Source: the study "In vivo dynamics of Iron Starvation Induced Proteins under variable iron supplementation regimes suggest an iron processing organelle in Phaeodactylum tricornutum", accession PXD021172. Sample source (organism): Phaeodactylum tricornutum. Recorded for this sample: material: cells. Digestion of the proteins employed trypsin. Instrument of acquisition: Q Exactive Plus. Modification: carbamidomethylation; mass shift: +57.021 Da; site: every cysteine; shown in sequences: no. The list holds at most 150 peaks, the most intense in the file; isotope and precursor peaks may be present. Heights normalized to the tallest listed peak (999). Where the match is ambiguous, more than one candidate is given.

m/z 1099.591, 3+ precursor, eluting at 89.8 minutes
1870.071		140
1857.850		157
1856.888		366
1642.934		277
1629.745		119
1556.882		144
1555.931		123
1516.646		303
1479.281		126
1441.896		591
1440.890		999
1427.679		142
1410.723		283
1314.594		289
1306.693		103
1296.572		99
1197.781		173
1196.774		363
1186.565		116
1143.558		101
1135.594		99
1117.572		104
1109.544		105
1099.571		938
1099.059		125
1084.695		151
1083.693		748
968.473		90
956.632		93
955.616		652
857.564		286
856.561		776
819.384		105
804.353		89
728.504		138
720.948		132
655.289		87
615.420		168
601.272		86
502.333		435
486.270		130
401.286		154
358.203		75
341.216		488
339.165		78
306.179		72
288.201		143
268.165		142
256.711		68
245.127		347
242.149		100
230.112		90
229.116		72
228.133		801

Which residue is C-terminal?
R, arginine.

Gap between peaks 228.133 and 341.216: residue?
Gap: 113.083 | Match: leucine or isoleucine (L/I) | Residue mass: 113.084

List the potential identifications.
NLLSTGYSPEHDIGGISDPFLQVQLLTLLR
Posterior probability: 0.99

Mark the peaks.
b2 at 228.133; int. DI at 229.116; int. LQ at 242.149; int. PF at 245.127; y2 at 288.201; b3 at 341.216; y3 at 401.286; int. PFLQ at 486.270; y4 at 502.333; y5 at 615.420; y12^2+ at 720.948; y6 at 728.504; b8-NH3 at 819.384; y7 at 856.561; y7 13C at 857.564; y8 at 955.616; b19-H2O^2+ at 968.473; y9 at 1083.693; y9 13C at 1084.695; y10 at 1196.774; y10 13C at 1197.781; b12-H2O at 1296.572; b12 at 1314.594; b13 at 1427.679; y12 at 1440.890; y12 13C at 1441.896; y13 at 1555.931; y14 at 1642.934; b18 at 1856.888; y17 at 1870.071

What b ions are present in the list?
b2, b3, b12, b13 and b18.

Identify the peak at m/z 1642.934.
At m/z 1642.934 the ion is y14, which denotes the last 14 residues (SDPFLQVQLLTLLR), charge 1+.

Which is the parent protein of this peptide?
GAE domain-containing protein (PHATR_13511, B5Y3G8), residues 239 to 268.